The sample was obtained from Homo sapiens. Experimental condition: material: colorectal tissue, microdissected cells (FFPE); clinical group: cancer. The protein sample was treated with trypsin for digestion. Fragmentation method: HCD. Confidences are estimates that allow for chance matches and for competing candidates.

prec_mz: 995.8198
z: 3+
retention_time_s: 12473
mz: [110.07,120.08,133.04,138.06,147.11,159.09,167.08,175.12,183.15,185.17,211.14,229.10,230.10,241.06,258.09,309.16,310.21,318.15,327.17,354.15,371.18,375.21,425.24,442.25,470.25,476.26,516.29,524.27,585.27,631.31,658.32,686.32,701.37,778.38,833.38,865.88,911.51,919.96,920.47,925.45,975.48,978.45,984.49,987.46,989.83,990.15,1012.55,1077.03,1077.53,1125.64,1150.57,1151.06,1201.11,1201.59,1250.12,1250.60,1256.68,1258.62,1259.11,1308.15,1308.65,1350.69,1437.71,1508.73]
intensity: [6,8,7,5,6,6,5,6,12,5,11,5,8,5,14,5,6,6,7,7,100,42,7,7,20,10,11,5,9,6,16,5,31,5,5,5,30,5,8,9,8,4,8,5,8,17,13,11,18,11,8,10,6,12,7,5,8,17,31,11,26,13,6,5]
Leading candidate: C[Carbamidomethyl]PIVDTFWQTETGGHMLTPLPGATPMK [high]
PTMs: carbamidomethylation on C1
Intensity explained: 71%
Backbone bonds with an ion: 15 of 26
Source protein: Acetyl-coenzyme A synthetase, cytoplasmic (ACSS2, Q9NR19)
Protein's organism: Homo sapiens
Measured neutral mass: 2984.438 Da
Stretches of unproven order: C1-P2, W8-Q9, T10-H15, P19-L20, P21-A23, P25-M26
Peaks accounted for: 110.07 = imm(H) | 120.08 = imm(F) | 133.04 = a1+ | 147.11 = y1+ | 159.09 = imm(W) | 183.15 = internal PI-CO | 211.14 = internal PI | 229.10 = internal PM | 230.10 = a2+ | 258.09 = b2+ | 310.21 = internal PIV | 327.17 = internal PGAT | 371.18 = b3+ | 375.21 = y3+ | 442.25 = a4+ | 470.25 = b4+ | 476.26 = y4+ | 585.27 = b5+ | 686.32 = b6+ | 701.37 = y7+ | 833.38 = b7+ | 911.51 = y9+ | 919.96 = y18++ | 975.48 = y19-NH3++ | 978.45 = b17-H2O++ | 987.46 = b17++ | 989.83 = parent-H2O+++ | 990.15 = parent-NH3+++ | 1012.55 = y10+ | 1077.03 = y20++ | 1077.53 = y20++ 13C | 1125.64 = y11+ | 1150.57 = y21++ | 1201.11 = y22++ | 1256.68 = y12+ | 1258.62 = y23++ | 1308.15 = y24++ | 1308.65 = y24++ 13C